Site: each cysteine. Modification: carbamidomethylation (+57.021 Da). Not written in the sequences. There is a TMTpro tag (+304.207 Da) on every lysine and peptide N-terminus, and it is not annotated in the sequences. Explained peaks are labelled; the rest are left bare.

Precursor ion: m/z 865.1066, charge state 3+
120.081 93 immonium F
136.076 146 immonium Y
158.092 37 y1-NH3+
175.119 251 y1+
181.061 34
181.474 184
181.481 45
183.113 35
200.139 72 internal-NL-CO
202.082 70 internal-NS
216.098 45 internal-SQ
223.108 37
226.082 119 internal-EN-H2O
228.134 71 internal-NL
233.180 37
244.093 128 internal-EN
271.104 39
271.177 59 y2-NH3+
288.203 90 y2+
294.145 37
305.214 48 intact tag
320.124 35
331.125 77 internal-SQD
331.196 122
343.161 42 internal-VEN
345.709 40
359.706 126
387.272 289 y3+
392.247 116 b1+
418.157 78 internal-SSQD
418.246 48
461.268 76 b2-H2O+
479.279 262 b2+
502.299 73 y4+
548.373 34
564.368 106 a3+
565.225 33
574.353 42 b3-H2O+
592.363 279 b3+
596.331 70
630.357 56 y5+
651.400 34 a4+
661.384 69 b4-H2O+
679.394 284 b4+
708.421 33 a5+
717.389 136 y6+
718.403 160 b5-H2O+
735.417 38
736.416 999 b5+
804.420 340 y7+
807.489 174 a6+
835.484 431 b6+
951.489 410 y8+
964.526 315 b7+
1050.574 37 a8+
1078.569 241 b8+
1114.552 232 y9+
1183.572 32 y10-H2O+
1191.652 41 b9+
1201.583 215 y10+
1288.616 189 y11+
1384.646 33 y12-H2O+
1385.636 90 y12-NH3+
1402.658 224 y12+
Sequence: SSLSGVENLNSSYFSSQDVLR [99%]
Calculated mass: 2592.2992 Da | Explained intensity: 88% | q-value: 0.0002 | Observed mass: 2592.298 Da | Residues whose order the peaks leave open: none

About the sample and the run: The study covers Homo sapiens and Mus musculus. Conditions of this sample: run type: fraction series; material: hippocampus; tmt channels: wild type and Crbn knockout mice (4 each); fraction: 10. Digestion protease: trypsin. The mass spectrometer used was Orbitrap Eclipse, with HCD as the fragmentation method.